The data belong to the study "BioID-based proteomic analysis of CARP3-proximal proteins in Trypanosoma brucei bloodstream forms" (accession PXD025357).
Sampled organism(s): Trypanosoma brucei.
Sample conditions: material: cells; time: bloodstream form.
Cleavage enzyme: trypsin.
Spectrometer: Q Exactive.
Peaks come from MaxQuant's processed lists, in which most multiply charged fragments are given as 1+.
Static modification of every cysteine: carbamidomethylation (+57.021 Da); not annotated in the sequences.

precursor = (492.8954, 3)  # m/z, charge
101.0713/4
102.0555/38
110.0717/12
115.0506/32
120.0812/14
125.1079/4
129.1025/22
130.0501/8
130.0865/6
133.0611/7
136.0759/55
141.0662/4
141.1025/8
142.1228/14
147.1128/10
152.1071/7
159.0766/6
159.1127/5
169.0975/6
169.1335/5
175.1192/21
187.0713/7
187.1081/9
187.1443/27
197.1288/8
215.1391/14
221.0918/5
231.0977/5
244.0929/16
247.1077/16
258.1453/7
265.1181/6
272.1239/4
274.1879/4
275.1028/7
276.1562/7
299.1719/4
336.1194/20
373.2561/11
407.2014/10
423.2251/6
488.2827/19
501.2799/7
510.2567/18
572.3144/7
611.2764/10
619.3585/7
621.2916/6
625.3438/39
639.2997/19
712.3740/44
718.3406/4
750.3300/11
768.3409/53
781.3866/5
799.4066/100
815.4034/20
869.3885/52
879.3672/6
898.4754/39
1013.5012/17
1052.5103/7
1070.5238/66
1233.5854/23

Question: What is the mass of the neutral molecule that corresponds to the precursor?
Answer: From (m/z − 1.00728) × 3 we get 1475.664 Da.

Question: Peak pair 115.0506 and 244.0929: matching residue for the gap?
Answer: The residue matching the gap of 129.0423 is glutamate (E), residue mass 129.0426.

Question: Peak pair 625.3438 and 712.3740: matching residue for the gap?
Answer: The separation is 87.0302, consistent with serine (S) at residue mass 87.0320.

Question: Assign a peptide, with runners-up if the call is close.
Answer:
1. GGEYGDVSSHDVVR | 99%

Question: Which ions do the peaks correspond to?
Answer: y1+ at 175.12 | y2+ at 274.19 | y3+ at 373.26 | y4+ at 488.28 | y5+ at 625.34 | y6+ at 712.37 | y7+ at 799.41 | y8+ at 898.48 | y9+ at 1013.50 | y10+ at 1070.52 | y11+ at 1233.59 | b2+ at 115.05 | b3+ at 244.09 | y10-H2O+ at 1052.51 | internal GE-CO at 159.08 | internal VS-CO at 159.11 | internal VS-H2O at 169.10 | internal GE at 187.07 | internal VS at 187.11 | internal YG at 221.09 | internal GDV at 272.12 | internal YGD at 336.12 | E immonium at 102.06 | H immonium at 110.07 | Y immonium at 136.08

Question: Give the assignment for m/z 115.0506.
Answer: m/z 115.0506 is labelled b2+, which refers to the first 2 residues (GG), charge 1+.

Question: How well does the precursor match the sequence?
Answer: The calculated m/z comes out at 492.8953, for an error of +0.2 ppm.

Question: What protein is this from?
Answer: Expression site-associated gene 7 (ESAG7) protein (Tb427.BES28.2, B3GVH0), residues 259 to 272 (shared; other genes: 4).

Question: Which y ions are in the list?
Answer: y1, y2, y3, y4, y5, y6, y7, y8, y9, y10 and y11.